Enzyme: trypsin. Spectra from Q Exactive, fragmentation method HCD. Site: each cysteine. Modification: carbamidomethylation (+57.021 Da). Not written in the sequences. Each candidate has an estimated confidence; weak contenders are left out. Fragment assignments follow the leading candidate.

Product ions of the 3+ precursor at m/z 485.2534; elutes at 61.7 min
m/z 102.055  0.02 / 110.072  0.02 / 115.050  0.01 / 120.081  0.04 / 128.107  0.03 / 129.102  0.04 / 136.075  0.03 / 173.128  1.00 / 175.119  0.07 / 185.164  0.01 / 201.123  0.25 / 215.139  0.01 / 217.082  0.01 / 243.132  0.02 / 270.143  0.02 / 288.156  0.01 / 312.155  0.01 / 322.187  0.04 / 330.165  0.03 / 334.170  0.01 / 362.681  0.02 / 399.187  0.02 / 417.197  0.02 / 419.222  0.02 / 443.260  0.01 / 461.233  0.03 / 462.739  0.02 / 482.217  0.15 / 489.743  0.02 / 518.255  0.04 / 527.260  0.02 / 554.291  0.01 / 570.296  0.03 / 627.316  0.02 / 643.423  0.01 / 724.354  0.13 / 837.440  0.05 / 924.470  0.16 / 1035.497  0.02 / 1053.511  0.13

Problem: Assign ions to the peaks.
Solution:
y(1) +R: 175.119
y(2) +F: 322.187
y(3) +C: 482.217
y(4) +K[GG]: 724.354
y(4)++: 362.681
y(5) +L: 837.440
y(5)++: 419.222
y(6) +S: 924.470
y(6)++: 462.739
y(7) +E: 1053.511
y(7)++: 527.260
y(9)++ +SL: 627.316
b(2) +SL: 201.123
b(3) +S: 288.156
y(7)-H2O: 1035.497
y(7)-H2O++: 518.255
b(3)-H2O: 270.143
a(2): 173.128
internal-LE-CO: 215.139
internal-ES: 217.082
internal-LE: 243.132
internal-SLE-H2O: 312.155
internal-SLE: 330.165
internal-SLES: 417.197
internal-SLK[GG]: 443.260
immonium E: 102.055
immonium F: 120.081

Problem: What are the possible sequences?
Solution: SLSLESLK[GG]CFR
Conf.: 99%